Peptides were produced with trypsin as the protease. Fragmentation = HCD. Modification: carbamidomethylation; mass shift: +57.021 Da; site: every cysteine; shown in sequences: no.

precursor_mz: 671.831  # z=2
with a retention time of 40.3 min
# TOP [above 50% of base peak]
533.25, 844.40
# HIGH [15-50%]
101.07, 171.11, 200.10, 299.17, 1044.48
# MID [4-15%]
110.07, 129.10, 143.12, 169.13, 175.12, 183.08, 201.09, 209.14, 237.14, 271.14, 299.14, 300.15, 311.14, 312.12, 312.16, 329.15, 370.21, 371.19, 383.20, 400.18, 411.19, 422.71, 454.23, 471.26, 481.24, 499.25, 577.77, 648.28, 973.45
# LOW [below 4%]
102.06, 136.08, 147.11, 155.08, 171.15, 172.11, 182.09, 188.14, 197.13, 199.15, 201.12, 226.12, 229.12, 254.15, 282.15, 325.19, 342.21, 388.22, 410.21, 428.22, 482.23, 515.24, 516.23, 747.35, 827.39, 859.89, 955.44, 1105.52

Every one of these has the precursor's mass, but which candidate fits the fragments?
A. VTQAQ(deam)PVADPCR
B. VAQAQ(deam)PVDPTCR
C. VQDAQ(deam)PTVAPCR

B; VAQAQ(deam)PVDPTCR. The matched b and y ions number 2 for A, 12 for B and 1 for C.

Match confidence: confident, 99%
Fragment assignments: 844.40: y7+, 533.25: y4+, 299.17: b3+, 200.10: internal-AQ, 101.07: immonium Q, 171.11: b2+, 1044.48: y9+, 973.45: y8+, 370.21: b4+, 329.15: internal-QAQ(deam), 400.18: internal-AQAQ(deam), 143.12: a2+, 271.14: internal-AQA, 648.28: y5+, 201.09: internal-AQ(deam), 499.25: b5+, 422.71: y7++, 175.12: y1+, 577.77: y10-H2O++, 169.13: internal-PV-CO, 481.24: b5-H2O+, 471.26: a5+, 312.16: internal-PVD, 516.23: y4-NH3+, 747.35: y6+, 955.44: y8-H2O+, 482.23: b5-NH3+, 197.13: internal-PV, 515.24: y4-H2O+, 282.15: b3-NH3+, 342.21: a4+